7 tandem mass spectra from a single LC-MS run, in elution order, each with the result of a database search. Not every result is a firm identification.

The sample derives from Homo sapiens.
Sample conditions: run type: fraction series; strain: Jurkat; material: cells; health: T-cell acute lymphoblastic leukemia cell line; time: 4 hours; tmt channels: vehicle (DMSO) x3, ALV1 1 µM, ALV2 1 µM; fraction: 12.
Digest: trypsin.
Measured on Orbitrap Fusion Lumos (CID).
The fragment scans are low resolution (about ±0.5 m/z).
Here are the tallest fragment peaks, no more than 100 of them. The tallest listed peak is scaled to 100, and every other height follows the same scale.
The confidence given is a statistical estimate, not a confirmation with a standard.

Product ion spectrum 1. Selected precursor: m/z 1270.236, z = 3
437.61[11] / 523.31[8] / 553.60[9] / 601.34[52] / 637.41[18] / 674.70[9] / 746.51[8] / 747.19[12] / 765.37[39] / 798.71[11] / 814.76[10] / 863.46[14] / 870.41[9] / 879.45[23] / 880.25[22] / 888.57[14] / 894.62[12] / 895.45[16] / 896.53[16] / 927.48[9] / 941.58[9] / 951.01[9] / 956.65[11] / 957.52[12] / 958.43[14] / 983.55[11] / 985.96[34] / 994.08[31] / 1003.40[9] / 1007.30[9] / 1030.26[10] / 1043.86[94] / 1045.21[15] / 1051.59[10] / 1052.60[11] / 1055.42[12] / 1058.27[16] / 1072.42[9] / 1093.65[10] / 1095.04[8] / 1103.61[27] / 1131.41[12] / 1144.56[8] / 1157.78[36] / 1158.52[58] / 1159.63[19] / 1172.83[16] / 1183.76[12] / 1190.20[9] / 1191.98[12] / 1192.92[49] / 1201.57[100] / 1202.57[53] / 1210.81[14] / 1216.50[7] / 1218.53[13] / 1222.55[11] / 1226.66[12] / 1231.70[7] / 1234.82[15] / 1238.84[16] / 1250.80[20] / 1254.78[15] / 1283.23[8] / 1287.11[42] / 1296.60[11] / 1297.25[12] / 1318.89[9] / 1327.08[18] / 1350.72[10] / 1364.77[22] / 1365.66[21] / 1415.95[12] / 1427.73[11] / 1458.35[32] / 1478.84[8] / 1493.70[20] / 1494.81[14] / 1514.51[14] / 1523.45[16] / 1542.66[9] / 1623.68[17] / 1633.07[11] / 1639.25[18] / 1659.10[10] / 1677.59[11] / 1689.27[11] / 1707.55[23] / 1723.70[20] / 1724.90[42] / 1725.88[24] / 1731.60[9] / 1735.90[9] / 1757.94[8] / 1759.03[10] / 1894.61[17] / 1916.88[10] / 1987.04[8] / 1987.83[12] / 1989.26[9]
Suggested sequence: no reliable match
Measured neutral mass: 3807.686 Da

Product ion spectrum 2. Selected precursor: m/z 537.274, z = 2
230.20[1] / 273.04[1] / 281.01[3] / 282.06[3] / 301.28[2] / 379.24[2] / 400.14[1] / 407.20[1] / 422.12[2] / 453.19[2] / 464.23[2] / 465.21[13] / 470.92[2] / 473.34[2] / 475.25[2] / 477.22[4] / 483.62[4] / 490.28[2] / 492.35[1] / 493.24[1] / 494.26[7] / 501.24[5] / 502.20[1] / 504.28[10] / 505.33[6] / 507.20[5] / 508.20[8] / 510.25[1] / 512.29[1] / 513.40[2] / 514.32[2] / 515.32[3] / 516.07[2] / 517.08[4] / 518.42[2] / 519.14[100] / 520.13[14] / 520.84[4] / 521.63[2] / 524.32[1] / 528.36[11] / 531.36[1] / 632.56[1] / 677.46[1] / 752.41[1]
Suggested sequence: no reliable match
Measured neutral mass: 1072.533 Da

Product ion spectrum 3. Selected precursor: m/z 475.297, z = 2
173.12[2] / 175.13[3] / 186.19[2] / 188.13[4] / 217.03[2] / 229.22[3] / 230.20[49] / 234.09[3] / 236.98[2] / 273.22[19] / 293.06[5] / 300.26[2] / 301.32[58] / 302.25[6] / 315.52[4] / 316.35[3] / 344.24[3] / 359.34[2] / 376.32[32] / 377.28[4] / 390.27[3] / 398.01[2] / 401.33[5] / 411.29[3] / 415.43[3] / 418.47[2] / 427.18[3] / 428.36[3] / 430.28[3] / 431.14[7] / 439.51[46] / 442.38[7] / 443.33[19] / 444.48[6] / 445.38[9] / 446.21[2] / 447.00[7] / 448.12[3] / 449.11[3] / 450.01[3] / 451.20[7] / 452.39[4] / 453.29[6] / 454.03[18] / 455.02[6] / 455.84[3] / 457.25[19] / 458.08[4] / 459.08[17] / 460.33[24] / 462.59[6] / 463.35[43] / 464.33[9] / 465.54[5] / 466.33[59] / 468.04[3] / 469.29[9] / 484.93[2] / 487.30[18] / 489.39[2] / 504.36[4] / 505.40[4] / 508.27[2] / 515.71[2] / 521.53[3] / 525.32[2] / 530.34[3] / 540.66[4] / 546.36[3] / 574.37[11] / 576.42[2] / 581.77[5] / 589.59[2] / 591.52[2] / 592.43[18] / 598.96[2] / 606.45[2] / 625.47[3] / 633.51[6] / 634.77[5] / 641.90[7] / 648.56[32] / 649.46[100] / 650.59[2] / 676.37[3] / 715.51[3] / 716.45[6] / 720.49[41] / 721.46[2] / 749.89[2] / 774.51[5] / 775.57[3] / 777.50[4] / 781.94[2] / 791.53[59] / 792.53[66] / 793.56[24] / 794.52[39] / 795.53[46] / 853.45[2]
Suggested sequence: none found
Measured neutral mass: 948.579 Da

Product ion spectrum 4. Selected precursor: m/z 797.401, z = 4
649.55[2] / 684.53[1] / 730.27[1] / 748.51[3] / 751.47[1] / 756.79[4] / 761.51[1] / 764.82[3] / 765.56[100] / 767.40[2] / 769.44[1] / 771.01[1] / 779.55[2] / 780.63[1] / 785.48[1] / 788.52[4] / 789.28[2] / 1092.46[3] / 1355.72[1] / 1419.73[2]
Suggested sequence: none found
Measured neutral mass: 3185.575 Da

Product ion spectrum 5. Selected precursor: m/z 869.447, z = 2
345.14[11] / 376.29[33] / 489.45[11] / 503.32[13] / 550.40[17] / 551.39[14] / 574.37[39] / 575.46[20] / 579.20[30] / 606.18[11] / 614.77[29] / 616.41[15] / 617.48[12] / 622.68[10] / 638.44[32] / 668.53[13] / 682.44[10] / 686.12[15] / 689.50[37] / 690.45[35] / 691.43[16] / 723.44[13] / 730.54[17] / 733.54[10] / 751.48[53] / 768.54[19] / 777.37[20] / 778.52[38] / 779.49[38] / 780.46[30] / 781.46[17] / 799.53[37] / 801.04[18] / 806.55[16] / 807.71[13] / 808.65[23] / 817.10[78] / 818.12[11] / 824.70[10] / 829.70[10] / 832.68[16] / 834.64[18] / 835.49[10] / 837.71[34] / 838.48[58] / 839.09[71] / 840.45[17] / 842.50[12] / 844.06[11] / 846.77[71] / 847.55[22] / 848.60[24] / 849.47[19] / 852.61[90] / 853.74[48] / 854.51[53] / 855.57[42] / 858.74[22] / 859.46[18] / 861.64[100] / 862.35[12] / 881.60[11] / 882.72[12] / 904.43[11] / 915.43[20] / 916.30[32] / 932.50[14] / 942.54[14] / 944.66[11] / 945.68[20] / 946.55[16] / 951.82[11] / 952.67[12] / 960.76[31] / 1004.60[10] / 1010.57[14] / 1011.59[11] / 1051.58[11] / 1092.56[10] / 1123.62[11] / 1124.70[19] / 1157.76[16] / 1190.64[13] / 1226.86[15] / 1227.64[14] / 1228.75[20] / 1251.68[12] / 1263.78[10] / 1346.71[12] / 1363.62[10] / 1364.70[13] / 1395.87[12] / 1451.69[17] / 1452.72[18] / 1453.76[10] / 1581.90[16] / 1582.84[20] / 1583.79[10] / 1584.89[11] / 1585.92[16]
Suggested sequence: not identified
Measured neutral mass: 1736.879 Da

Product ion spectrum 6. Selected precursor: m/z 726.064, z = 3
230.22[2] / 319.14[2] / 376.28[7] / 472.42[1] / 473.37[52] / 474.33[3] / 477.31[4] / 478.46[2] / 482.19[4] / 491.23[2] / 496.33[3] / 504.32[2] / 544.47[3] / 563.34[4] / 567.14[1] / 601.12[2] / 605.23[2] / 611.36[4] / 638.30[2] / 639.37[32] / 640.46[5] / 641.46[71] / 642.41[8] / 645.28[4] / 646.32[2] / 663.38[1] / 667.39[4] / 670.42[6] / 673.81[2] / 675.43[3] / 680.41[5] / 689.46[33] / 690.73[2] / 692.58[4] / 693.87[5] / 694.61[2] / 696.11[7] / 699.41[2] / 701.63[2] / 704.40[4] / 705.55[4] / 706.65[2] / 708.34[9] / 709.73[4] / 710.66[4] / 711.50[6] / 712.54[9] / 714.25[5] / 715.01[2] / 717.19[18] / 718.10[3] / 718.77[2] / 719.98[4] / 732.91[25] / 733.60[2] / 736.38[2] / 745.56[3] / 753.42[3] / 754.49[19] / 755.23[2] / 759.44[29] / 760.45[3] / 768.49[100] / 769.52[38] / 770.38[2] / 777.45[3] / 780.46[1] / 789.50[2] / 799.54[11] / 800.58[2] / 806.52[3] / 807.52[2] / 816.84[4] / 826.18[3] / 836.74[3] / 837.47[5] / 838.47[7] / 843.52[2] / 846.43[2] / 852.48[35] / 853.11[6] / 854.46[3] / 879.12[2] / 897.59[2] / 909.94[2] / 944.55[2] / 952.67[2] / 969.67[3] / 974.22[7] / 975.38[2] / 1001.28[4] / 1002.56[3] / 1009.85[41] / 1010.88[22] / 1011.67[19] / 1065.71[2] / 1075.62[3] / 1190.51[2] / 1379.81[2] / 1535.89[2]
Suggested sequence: unassigned
Measured neutral mass: 2175.170 Da

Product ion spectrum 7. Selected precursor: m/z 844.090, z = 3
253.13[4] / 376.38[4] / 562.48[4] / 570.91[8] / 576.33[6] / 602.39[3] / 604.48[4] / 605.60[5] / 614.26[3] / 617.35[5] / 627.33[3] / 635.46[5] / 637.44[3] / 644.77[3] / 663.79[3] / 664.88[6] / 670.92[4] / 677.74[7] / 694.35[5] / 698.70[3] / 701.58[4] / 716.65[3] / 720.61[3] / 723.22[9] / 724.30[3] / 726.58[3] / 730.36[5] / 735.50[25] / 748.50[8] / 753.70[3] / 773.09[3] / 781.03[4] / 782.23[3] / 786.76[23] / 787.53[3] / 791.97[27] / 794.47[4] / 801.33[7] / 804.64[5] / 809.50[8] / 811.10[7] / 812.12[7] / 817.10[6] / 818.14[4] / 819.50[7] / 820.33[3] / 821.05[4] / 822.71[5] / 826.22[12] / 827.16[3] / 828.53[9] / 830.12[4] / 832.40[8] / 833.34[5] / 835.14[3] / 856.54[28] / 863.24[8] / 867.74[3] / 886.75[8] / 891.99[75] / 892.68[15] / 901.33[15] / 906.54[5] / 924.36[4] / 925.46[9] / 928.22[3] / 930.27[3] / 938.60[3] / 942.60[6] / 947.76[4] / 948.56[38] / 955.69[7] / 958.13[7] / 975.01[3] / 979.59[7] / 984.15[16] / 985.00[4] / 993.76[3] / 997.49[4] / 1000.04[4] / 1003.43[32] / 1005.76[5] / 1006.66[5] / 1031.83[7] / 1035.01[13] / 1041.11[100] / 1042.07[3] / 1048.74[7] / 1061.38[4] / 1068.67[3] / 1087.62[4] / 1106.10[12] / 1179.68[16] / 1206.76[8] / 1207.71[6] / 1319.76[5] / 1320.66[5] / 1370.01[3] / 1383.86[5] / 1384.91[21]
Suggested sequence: not identified
Measured neutral mass: 2529.248 Da